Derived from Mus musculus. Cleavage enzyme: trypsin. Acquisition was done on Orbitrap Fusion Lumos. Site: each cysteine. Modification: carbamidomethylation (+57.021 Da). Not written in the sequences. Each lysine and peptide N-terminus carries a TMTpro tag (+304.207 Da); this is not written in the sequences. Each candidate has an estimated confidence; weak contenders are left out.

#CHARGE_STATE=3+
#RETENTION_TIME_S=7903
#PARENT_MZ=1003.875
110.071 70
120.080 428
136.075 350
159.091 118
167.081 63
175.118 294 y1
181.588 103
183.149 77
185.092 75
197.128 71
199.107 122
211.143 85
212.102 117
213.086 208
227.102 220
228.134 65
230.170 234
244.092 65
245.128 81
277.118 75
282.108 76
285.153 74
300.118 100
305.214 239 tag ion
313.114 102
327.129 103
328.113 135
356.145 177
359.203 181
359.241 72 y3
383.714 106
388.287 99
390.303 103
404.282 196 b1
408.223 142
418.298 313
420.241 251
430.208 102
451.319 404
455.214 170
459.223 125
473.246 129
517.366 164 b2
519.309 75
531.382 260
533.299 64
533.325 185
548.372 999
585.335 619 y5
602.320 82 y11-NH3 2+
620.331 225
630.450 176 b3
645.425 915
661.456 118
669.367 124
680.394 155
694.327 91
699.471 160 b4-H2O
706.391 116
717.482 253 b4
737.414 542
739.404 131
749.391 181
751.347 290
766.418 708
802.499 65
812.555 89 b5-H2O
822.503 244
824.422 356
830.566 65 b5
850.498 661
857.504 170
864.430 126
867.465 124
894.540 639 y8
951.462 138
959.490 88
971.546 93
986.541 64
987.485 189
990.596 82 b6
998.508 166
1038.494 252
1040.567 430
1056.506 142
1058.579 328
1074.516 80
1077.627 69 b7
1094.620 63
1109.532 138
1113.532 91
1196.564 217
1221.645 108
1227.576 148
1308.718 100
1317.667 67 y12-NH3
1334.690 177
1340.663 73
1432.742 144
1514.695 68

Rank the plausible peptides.
  VLLSICSLLCDPNPDNPLVPEIAR (prob. 99%)

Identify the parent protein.
E2 ubiquitin-conjugating enzyme (Ube2d3, Q9D7F5), residues 102 to 125.

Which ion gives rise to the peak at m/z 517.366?
Identity of m/z 517.366: b2 - the first 2 residues (VL), charge 1+.

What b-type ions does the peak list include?
b1, b2, b3, b4, b5, b6 and b7.

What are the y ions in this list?
y1, y3, y5 and y8.